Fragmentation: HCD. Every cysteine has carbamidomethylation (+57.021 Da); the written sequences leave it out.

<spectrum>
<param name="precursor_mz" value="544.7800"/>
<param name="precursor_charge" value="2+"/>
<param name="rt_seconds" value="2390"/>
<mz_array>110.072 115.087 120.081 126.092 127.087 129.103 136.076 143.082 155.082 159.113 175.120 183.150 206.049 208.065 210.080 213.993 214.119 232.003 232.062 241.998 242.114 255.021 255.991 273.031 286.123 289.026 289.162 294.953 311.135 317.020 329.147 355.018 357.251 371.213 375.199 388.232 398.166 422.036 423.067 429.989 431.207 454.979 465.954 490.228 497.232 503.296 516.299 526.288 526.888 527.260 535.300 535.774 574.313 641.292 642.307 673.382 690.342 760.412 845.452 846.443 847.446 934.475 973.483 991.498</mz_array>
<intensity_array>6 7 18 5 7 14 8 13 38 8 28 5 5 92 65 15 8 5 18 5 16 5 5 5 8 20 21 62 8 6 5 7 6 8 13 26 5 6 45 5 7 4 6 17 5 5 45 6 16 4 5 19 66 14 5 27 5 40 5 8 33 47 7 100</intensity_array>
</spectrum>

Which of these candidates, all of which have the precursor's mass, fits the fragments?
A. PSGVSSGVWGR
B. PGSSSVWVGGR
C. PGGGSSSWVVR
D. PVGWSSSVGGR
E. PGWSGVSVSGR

Chosen: B (PGSSSVWVGGR). Matched b and y ions: 5 for A, 12 for B, 4 for C, 5 for D and 4 for E.

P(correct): 99%
Marked peaks: y(10) = 991.498, y(5) = 574.313, y(9) = 934.475, y(7) = 760.412, b(2) = 155.082, y(8) = 847.446, y(1) = 175.120, y(6) = 673.382, y(4) = 388.232, y(3) = 289.162, parent-H2O^2+ = 535.774, b(3) = 242.114, b(4)-H2O = 311.135, a(3) = 214.119, y(10)-H2O = 973.483, a(2) = 127.087, b(5)-H2O = 398.166, b(4) = 329.147, b(6)-H2O = 497.232